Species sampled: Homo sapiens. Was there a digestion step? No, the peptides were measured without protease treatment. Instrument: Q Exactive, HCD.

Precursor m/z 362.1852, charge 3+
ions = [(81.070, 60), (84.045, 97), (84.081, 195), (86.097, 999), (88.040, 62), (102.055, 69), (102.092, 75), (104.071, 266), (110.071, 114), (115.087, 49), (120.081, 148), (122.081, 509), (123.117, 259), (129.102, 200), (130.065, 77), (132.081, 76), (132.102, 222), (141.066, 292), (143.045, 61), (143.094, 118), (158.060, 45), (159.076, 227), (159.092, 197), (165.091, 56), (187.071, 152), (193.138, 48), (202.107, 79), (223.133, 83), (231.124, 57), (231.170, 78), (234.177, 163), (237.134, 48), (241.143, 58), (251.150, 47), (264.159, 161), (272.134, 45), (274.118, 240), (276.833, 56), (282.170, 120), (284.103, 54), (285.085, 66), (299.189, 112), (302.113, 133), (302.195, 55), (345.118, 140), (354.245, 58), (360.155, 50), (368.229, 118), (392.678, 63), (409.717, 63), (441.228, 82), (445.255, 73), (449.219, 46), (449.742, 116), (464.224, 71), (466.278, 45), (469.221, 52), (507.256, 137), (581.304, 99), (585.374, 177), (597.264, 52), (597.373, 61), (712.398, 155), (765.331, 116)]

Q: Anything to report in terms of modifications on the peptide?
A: No, none.

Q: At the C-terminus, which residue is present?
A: Leucine or isoleucine, i.e. L/I.

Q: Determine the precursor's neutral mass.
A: Applying (m/z − 1.00728) × 3 yields 1083.534 Da.

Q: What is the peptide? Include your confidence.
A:
1) ADWDTKHVL (prob. 99%)

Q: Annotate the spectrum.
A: 84.081 imm. K-NH3, 86.097 imm. L/I, 88.040 imm. D, 110.071 imm. H, 132.102 y1, 159.076 a2, 159.092 imm. W, 187.071 b2, 231.170 y2, 299.189 y5 2+, 368.229 y3, 441.228 y7-NH3 2+, 449.742 y7 2+, 466.278 int. TKHV, 507.256 y8 2+, 597.373 y5, 712.398 y6

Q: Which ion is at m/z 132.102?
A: What appears at m/z 132.102 is y1, namely the last residue (L), charge 1+.

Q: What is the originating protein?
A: Eukaryotic translation initiation factor 3 subunit I (EIF3I, Q13347), residues 60 to 68.

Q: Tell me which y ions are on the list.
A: y1, y2, y3, y5, y6, y7 and y8.

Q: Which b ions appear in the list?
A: b2.